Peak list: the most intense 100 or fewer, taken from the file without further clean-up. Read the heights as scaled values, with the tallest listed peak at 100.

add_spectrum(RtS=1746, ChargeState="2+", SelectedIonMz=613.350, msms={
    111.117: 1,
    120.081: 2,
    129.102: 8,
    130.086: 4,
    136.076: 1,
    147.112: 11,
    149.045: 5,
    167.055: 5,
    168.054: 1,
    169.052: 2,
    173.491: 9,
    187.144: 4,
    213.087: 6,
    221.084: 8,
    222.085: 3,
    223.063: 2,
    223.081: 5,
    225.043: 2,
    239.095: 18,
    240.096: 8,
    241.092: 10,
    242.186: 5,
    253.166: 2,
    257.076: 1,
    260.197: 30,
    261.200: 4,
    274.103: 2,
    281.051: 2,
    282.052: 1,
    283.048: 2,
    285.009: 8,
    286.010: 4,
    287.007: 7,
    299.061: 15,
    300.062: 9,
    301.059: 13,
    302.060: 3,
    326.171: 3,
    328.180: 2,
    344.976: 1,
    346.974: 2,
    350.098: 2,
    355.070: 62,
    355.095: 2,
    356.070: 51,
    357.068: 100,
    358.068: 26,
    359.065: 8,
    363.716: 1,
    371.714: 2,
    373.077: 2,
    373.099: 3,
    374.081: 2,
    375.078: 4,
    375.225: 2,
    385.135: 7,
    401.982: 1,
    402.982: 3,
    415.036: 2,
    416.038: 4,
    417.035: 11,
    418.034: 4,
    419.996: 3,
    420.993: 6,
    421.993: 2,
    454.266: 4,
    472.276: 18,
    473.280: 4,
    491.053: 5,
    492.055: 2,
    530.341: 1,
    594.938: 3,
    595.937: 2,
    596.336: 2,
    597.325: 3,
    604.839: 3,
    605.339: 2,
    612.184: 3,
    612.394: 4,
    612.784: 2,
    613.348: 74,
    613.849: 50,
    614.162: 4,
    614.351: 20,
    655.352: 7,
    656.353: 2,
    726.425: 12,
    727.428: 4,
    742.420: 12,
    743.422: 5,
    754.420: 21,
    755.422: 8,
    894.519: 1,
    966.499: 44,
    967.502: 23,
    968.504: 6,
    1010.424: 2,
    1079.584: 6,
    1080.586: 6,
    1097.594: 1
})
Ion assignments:
| m/z | ion |
|---|---|
| 129.10 | y1-H2O |
| 130.09 | y1-NH3 |
| 147.11 | y1 |
| 242.19 | y2-H2O |
| 253.17 | b2-NH3 |
| 260.20 | y2 |
| 261.20 | y2 isotope |
| 326.17 | int. PDL |
| 328.18 | b5^2+ |
| 375.23 | y3 |
| 454.27 | y4-H2O |
| 472.28 | y4 |
| 473.28 | y4 isotope |
| 604.84 | precursor-NH3^2+ |
| 605.34 | precursor-NH3^2+ isotope |
| 613.35 | precursor^2+ |
| 613.85 | precursor^2+ isotope |
| 614.35 | precursor^2+ 2nd isotope |
| 655.35 | b5 |
| 656.35 | b5 isotope |
| 726.43 | a6 |
| 727.43 | a6 isotope |
| 754.42 | b6 |
| 755.42 | b6 isotope |
| 966.50 | b8 |
| 967.50 | b8 isotope |
| 968.50 | b8 2nd isotope |
| 1079.58 | b9 |
| 1080.59 | b9 isotope |
Best match: LREQQVPDLK
Confidence: 0.99
Other contenders: none found
Mods: none | Calculated mass: 1224.6826 Da | Share of listed intensity explained: 42% | Bond coverage: 5 of 9 | Neutral mass: 1224.685 Da | Order not fixed by the main ion series: L1-Q5

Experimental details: The digest was prepared with trypsin. MS2 spectra: HCD, acquired on Orbitrap Fusion.